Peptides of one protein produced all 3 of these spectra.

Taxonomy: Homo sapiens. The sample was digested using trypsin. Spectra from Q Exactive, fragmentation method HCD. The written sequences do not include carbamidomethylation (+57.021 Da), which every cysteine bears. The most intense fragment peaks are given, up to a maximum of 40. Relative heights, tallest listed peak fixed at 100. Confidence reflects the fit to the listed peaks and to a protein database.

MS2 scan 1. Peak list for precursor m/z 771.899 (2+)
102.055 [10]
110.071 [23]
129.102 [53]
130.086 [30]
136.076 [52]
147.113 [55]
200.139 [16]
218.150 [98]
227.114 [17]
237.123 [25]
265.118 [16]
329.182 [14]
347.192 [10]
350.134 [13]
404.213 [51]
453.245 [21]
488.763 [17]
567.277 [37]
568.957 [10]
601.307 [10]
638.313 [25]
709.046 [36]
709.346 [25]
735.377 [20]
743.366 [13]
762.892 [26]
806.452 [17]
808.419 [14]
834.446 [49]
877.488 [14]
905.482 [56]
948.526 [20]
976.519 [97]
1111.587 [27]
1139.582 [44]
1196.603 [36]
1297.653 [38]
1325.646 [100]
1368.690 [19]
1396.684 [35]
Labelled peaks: {"y_1 +K": 147.113, "y_2 +A": 218.150, "y_3 +E": 347.192, "y_4 +G": 404.213, "y_5 +Y": 567.277, "y_6 +A": 638.313, "y_7 +A": 709.346, "y_8 +V": 808.419, "b_6": 735.377, "b_7 +V": 834.446, "b_8 +A": 905.482, "b_8²⁺": 453.245, "b_9 +A": 976.519, "b_9²⁺": 488.763, "b_10 +Y": 1139.582, "b_11 +G": 1196.603, "b_12 +E": 1325.646, "b_13 +A": 1396.684, "y_1-H2O": 129.102, "y_1-NH3": 130.086, "y_2-H2O": 200.139, "y_3-H2O": 329.182, "b_2-NH3": 227.114, "a_7": 806.452, "a_8": 877.488, "a_9": 948.526, "a_10": 1111.587, "a_12": 1297.653, "a_13": 1368.690, "p-H2O²⁺": 762.892, "int YGE": 350.134, "E immonium": 102.055, "Y immonium": 136.076}
Shortlist:
1) SRYQSLVAAYGEAK (99%)

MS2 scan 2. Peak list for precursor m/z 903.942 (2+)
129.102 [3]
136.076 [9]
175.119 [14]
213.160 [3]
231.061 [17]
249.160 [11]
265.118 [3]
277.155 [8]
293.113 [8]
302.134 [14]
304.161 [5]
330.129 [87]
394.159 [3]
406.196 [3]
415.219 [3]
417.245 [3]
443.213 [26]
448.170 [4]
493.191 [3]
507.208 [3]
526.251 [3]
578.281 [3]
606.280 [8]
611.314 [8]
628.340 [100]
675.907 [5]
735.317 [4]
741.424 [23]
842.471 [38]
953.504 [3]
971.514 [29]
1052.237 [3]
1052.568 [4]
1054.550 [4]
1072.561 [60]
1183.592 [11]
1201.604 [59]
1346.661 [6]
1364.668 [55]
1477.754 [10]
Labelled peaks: {"y_1 +R": 175.119, "y_2 +E": 304.161, "y_3 +L": 417.245, "y_5 +PN": 628.340, "y_6 +L": 741.424, "y_7 +T": 842.471, "y_8 +E": 971.514, "y_9 +T": 1072.561, "y_10 +E": 1201.604, "y_11 +Y": 1364.668, "y_12 +L": 1477.754, "b_2 +DD": 231.061, "b_3 +V": 330.129, "b_4 +L": 443.213, "b_5 +Y": 606.280, "b_6 +E": 735.317, "y_5-NH3": 611.314, "y_8-H2O": 953.504, "y_9-H2O": 1054.550, "y_10-H2O": 1183.592, "y_11-H2O": 1346.661, "a_3": 302.134, "a_4": 415.219, "a_5": 578.281, "int VL": 213.160, "int LY-CO": 249.160, "int YE-CO": 265.118, "int LY": 277.155, "int YE": 293.113, "int YET": 394.159, "int LYE": 406.196, "Y immonium": 136.076}
Shortlist:
1) DDVLYETETLPNLER (99%)

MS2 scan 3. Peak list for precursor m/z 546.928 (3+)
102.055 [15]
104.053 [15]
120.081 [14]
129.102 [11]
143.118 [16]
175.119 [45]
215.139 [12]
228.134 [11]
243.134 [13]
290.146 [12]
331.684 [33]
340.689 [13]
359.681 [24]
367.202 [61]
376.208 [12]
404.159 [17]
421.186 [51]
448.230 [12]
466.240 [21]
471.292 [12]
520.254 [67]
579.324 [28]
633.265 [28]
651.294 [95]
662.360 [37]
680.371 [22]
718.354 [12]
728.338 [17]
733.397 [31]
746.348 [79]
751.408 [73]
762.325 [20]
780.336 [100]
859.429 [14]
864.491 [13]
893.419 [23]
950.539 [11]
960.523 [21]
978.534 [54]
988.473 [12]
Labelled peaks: {"y_1 +R": 175.119, "y_2 +D": 290.146, "y_3 +M": 421.186, "y_4 +V": 520.254, "y_5 +M": 651.294, "y_6 +E": 780.336, "y_7 +I": 893.419, "b_3 +CDK": 404.159, "b_6 +ATG": 633.265, "b_7 +I": 746.348, "b_8 +I": 859.429, "b_9 +E": 988.473, "y_6-H2O": 762.325, "b_7-H2O": 728.338, "a_7": 718.354, "int IE-CO": 215.139, "int IE": 243.134, "E immonium": 102.055, "M immonium": 104.053}
Shortlist:
1) CDKATGIIEMVMDR (99%)

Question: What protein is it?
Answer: Myomesin-2 (MYOM2, P54296).

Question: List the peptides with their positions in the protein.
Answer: SRYQSLVAAYGEAK (87-100), CDKATGIIEMVMDR (1066-1079), DDVLYETETLPNLER (1166-1180).

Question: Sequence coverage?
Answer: The peptides cover 43 of the 1465 residues, i.e. 3%.